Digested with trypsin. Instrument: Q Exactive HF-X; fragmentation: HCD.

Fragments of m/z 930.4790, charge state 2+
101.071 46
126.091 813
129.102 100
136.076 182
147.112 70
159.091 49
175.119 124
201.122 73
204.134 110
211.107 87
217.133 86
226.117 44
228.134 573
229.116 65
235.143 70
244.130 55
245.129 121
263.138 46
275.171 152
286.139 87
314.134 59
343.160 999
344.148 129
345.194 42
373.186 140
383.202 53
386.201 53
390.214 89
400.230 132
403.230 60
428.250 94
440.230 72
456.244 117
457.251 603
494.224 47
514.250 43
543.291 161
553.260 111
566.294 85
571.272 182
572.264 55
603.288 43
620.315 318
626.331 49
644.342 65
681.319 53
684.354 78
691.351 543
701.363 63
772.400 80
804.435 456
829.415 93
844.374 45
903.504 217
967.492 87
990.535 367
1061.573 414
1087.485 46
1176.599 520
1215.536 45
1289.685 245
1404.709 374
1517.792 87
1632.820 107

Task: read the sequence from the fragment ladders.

The precursor ion (m/z 930.4790, charge 2+) has a neutral mass of 1858.943 Da.

y ladder as read from the C-terminus, with water plus a proton (19.018) as the base:
y1 175.119: +156.101 = R
y3 400.230: +225.111 = a gap consistent with P + Q
y4 457.251: +57.021 = G
y5 620.315: +163.064 = Y
y6 691.351: +71.036 = A
y7 804.435: +113.084 = L/I
y8 903.504: +99.069 = V
y9 990.535: +87.031 = S
y10 1061.573: +71.038 = A
y11 1176.599: +115.026 = D
y12 1289.685: +113.086 = L/I
y13 1404.709: +115.024 = D
y14 1517.792: +113.083 = L/I
y15 1632.820: +115.028 = D
Intact peptide (MH+) less the final y ion: 227.13 = a gap consistent with A + R, or L/I + N, or Q + V

From the N-terminus, the b series, with one proton (1.007) as its origin:
b2 228.134: +227.127 = a gap consistent with A + R, or L/I + N, or Q + V
b3 343.160: +115.026 = D
b4 456.244: +113.084 = L/I
b5 571.272: +115.028 = D
b6 684.354: +113.082 = L/I

These singly charged ions give only part of the sequence: <227.127>DLDLDASVLAYG<225.111>R. L stands for leucine or isoleucine, which have the same mass.

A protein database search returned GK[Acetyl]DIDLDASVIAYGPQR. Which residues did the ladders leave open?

The gap of 227.127 is GK[Acetyl], calculated 227.127.
The gap of 225.111 is PQ, calculated 225.111.
The peptide's calculated mass is 1858.942 Da.

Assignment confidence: firm
Fragment assignments: 101.071 is immonium Q; 126.091 is immonium K(ac)-NH3; 136.076 is immonium Y; 175.119 is y1; 201.122 is int DI-CO; 211.107 is b2-NH3; 226.117 is int PQ; 228.134 is b2; 229.116 is int DI; 286.139 is int K[Acetyl]D; 343.160 is b3; 383.202 is y3-NH3; 400.230 is y3; 428.250 is a4; 456.244 is b4; 457.251 is y4; 514.250 is int K[Acetyl]DID; 553.260 is b5-H2O; 571.272 is b5; 603.288 is y5-NH3; 620.315 is y5; 684.354 is b6; 691.351 is y6; 804.435 is y7; 903.504 is y8; 990.535 is y9; 1061.573 is y10; 1176.599 is y11; 1289.685 is y12; 1404.709 is y13; 1517.792 is y14; 1632.820 is y15